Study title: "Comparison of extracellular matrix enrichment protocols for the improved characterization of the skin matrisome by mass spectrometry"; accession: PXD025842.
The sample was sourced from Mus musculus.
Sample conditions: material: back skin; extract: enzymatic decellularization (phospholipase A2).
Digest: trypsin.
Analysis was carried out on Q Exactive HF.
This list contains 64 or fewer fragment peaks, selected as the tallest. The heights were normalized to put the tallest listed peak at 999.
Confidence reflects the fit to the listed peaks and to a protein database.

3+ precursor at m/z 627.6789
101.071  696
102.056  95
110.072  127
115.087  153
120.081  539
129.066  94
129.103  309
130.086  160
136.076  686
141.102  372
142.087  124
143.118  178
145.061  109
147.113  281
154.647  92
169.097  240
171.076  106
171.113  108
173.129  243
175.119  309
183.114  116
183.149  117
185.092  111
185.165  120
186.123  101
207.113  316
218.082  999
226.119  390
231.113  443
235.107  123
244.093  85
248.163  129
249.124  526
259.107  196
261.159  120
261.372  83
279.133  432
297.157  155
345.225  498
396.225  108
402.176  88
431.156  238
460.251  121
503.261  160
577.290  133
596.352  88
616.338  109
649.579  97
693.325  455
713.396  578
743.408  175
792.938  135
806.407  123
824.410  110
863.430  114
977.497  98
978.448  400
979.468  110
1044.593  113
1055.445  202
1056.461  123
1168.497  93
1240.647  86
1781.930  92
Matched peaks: 101.071 Q immonium, 102.056 E immonium, 141.102 a2, 169.097 b2, 175.119 y1, 297.157 b3, 345.225 y3, 396.225 b4, 460.251 y4, 743.408 y14 2+, 792.938 y15 2+
Ranked matches:
1. APQVSTPTLVEAARN[Deamidated]LGR, 0.80